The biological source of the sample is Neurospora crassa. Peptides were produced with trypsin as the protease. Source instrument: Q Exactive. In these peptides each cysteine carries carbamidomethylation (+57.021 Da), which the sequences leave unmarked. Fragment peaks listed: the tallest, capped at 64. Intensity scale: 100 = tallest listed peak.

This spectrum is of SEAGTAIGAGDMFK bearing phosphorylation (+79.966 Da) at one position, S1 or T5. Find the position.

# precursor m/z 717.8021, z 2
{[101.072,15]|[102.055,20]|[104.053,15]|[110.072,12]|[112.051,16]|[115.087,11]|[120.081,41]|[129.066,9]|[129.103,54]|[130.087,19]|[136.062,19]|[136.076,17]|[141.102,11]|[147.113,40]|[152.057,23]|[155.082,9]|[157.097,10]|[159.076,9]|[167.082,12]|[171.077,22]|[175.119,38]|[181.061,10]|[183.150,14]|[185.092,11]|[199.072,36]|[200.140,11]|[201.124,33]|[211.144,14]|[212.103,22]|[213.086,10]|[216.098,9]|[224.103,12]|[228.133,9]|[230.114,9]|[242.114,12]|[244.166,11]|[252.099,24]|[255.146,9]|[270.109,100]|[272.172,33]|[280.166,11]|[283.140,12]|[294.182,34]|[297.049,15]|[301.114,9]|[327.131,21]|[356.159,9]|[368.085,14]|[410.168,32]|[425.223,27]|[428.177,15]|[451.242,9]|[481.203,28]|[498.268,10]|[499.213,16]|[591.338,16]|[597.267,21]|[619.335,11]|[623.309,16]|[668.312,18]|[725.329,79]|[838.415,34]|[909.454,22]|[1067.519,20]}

Result: site S1, S(ph)EAGTAIGAGDMFK. The observation of b2 at 297.049, b3 at 368.085 and y11 at 1067.519 is consistent with S1 and inconsistent with T5.

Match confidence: 99%
Peak identities:
m/z 147.113: y1
m/z 294.182: y2
m/z 425.223: y3
m/z 597.267: y5
m/z 668.312: y6
m/z 725.329: y7
m/z 838.415: y8
m/z 909.454: y9
m/z 1067.519: y11
m/z 297.049: b2
m/z 368.085: b3
m/z 129.103: y1-H2O
m/z 130.087: y1-NH3
m/z 199.072: b2-H3PO4
m/z 270.109: b3-H3PO4
m/z 327.131: b4-H3PO4
m/z 428.177: b5-H3PO4
m/z 499.213: b6-H3PO4
m/z 101.072: AG-CO internal
m/z 129.066: AG internal
m/z 159.076: GT internal
m/z 212.103: AGT-H2O internal
m/z 230.114: AGT internal
m/z 301.114: GAGD internal
m/z 102.055: immonium E
m/z 104.053: immonium M
m/z 120.081: immonium F